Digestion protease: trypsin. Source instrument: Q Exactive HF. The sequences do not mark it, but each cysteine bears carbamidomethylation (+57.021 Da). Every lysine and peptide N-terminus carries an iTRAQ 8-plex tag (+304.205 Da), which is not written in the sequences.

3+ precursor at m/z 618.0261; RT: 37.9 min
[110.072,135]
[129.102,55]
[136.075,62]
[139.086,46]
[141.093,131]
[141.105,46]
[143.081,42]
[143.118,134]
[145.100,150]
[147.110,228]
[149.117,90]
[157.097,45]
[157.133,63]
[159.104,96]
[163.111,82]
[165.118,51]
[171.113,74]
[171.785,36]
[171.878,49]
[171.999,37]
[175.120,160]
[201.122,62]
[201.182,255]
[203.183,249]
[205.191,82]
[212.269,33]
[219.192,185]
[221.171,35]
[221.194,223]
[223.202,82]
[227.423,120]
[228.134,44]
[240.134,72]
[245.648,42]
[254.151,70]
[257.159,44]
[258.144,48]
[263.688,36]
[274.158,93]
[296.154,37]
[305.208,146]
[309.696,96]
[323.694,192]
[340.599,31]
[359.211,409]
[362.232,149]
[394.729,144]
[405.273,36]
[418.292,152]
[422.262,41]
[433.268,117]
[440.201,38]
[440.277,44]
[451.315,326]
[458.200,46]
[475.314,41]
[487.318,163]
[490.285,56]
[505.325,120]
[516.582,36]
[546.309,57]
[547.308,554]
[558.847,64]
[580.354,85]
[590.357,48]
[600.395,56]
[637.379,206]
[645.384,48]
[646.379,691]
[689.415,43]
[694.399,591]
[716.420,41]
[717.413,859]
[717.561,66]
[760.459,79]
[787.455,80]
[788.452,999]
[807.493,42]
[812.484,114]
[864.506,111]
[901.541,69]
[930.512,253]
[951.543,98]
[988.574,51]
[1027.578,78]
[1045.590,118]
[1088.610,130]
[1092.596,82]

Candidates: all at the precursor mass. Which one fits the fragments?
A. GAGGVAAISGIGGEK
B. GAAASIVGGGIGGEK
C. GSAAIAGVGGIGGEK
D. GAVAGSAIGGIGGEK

Best fit: A

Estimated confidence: very high
Explained peaks: 129.10 is int. GV-CO | 143.08 is int. AA | 143.12 is int. VA-CO | 157.10 is int. GV | 171.11 is int. VA | 201.12 is int. IS | 228.13 is int. GVA | 240.13 is int. ISG-H2O | 258.14 is int. ISG | 305.21 is tag ion | 362.23 is b1+ | 405.27 is a2+ | 433.27 is b2+ | 451.32 is y1+ | 490.29 is b3+ | 547.31 is b4+ | 580.35 is y2+ | 637.38 is y3+ | 646.38 is b5+ | 694.40 is y4+ | 717.41 is b6+ | 760.46 is a7+ | 788.45 is b7+ | 807.49 is y5+ | 864.51 is y6+ | 901.54 is b8+ | 951.54 is y7+ | 988.57 is b9+ | 1027.58 is b10-H2O+ | 1045.59 is b10+